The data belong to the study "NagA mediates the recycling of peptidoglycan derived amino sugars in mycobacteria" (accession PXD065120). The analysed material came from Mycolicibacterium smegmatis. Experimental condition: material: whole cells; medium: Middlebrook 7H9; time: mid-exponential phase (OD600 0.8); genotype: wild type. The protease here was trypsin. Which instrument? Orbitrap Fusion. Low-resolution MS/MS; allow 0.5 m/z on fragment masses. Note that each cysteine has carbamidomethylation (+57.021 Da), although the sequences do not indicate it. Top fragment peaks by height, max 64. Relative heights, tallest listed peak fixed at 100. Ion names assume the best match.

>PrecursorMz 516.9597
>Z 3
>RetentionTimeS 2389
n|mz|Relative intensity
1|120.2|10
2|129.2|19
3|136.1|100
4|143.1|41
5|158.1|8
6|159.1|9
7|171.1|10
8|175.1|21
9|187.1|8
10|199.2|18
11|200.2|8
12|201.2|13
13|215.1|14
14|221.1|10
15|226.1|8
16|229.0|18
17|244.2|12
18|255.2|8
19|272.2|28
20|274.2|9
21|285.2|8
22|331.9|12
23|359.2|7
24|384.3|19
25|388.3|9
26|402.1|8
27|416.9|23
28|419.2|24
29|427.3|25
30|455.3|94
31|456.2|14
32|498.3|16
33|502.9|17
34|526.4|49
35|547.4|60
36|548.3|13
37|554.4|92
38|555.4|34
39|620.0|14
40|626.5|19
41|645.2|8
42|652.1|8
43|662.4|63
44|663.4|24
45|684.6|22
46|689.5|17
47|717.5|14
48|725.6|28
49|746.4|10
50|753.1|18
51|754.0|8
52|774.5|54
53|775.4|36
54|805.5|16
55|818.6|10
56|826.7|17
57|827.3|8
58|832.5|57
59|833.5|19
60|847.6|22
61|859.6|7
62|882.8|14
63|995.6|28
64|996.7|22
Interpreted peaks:
imm(F) 120.2
a1+ 129.2
imm(Y) 136.1
b3++ 143.1
y1-NH3+ 158.1
y1+ 175.1
y2-NH3+ 255.2
y2+ 272.2
y4++ 274.2
b3+ 285.2
y5++ 331.9
b7++ 359.2
b4+ 384.3
y7++ 416.9
y3+ 419.2
b5+ 455.3
b5+ iso1 456.2
y8++ 498.3
a6+ 526.4
y4+ 547.4
y4+ iso1 548.3
b6+ 554.4
b6+ iso1 555.4
y5-NH3+ 645.2
y5+ 662.4
y5+ iso1 663.4
b7+ 717.5
b8+ 774.5
y7+ 832.5
y7+ iso1 833.5
a9+ 859.6
y8+ 995.6
y8+ iso1 996.7
Proposed sequence: RGAVAVYGIDKFPR [99%]
Mods: none; Calculated monoisotopic mass: 1547.8572 Da; Mass error: +0.0 ppm; Matched intensity: 69%; Backbone bonds with an ion: 11 of 13; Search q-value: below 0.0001; From protein: 2,3,4,5-tetrahydropyridine-2,6-dicarboxylate N-succinyltransferase (dapD, A0R2G5); Residues: 134-147; Species: Mycolicibacterium smegmatis; Neutral mass: 1547.857 Da; Order not fixed by the main ion series: R1-A3